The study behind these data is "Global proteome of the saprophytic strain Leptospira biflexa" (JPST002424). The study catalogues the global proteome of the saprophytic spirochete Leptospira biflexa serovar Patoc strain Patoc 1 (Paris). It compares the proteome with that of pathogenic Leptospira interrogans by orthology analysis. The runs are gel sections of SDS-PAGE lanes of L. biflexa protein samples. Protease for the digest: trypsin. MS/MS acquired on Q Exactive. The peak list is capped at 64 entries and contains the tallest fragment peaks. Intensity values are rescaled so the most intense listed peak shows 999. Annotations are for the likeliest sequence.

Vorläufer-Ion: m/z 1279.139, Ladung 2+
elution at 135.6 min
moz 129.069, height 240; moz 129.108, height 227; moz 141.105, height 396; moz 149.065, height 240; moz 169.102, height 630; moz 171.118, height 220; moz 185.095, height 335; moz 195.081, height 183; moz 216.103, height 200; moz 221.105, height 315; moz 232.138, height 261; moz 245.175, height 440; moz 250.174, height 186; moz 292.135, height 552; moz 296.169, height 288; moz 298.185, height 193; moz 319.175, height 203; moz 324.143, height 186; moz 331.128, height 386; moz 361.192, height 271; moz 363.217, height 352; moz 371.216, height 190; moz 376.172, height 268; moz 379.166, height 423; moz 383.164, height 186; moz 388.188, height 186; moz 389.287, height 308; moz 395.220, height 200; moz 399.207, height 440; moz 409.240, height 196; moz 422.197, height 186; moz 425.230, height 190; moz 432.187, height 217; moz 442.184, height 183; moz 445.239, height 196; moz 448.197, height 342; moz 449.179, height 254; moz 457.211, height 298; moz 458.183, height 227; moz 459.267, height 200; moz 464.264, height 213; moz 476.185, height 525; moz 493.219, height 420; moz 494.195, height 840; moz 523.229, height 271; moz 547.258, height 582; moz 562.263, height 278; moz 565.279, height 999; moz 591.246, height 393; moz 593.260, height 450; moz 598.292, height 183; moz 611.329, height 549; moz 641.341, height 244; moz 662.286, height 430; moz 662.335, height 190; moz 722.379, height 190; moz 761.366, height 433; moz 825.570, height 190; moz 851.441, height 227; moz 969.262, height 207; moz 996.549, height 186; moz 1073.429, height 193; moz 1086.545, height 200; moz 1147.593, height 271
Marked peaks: 129.069: b2; 129.108: y1-H2O; 292.135: b3; 379.166: b4; 464.264: y4; 476.185: b5-H2O; 494.195: b5; 565.279: a6; 593.260: b6; 761.366: b8
First choice: AGYSDVPAPPTFPTVIM(+15.99)FWGYPK [strong, 85%]; alternatively anything else [very weak, 15%]
Modified residues: oxidation on M17
Theoretical neutral mass: 2556.2399 Da
Backbone bonds with an ion: 7 of 22
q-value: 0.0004
Neutral mass: 2556.263 Da
Residues whose order the peaks leave open: A1-G2, P7-A8, P9-W19, G20-K23